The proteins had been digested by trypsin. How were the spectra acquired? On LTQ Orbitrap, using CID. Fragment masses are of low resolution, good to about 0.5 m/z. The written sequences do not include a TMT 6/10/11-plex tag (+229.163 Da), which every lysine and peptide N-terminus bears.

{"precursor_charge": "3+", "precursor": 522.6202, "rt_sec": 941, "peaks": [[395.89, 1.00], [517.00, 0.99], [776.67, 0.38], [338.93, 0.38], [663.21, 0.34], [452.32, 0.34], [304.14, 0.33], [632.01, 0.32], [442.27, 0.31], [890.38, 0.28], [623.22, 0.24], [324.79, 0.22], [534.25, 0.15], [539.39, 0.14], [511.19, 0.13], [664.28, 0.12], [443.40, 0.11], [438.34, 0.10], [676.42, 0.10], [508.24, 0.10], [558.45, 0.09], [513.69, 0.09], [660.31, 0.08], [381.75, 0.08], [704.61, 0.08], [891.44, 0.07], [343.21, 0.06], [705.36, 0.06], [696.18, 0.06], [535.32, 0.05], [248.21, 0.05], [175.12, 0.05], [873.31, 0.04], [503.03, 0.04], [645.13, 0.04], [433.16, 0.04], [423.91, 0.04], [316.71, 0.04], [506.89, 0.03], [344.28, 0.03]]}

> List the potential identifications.
LVPHNLETEER (0.99)

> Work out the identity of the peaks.
m/z 395.89: b5^2
m/z 338.93: b4^2
m/z 663.21: y5
m/z 452.32: b6^2
m/z 304.14: y2
m/z 632.01: b9^2
m/z 442.27: b2
m/z 890.38: y7
m/z 534.25: y4
m/z 539.39: b3
m/z 664.28: y5 isotope
m/z 443.40: b2 isotope
m/z 676.42: b4
m/z 508.24: b7-NH3^2 or b7-H2O^2
m/z 558.45: b8-H2O^2
m/z 891.44: y7 isotope
m/z 343.21: b1
m/z 535.32: y4 isotope
m/z 175.12: y1
m/z 433.16: y3

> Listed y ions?
y1, y2, y3, y4, y5 and y7.

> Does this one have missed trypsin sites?
Missed cleavages: none.

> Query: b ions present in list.
b1, b2, b3, b4, b5, b6 and b9.